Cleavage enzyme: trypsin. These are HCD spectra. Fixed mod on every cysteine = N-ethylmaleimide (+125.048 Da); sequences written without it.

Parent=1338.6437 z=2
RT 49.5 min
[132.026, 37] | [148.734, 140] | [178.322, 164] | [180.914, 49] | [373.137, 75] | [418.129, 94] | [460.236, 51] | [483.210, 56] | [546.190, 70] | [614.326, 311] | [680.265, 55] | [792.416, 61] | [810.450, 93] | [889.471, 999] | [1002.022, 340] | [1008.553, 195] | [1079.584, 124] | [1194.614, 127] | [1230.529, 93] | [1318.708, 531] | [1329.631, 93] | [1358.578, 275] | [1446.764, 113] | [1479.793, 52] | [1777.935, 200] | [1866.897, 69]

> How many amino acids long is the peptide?
The peptide has 25 residues.

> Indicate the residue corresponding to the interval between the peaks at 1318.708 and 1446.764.
A gap of 128.056 fits glutamine (Q), residue mass 128.059.

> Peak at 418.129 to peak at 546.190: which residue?
Here the gap is 128.061, a match for glutamine (Q) with its residue mass of 128.059.

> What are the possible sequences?
[Acetyl]-MDEQQPQPPHQPAAAPTPVPGPSTR
Probability: 99%
Could also be: -

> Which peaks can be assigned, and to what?
| m/z | ion |
|---|---|
| 614.326 | y6 |
| 810.450 | y8 |
| 1008.553 | y10 |
| 1079.584 | y11 |
| 1318.708 | y14 |
| 1446.764 | y15 |
| 792.416 | y16++ |
| 1777.935 | y18 |
| 889.471 | y18++ |
| 1002.022 | y20++ |
| 1194.614 | y23++ |
| 418.129 | b3 |
| 546.190 | b4 |
| 1230.529 | b10 |
| 1358.578 | b11 |
| 1329.631 | parent-H2O++ |
| 373.137 | int DEQ |

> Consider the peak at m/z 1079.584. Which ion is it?
The peak at m/z 1079.584 comes from y11, that is, the last 11 residues (APTPVPGPSTR), charge 1+.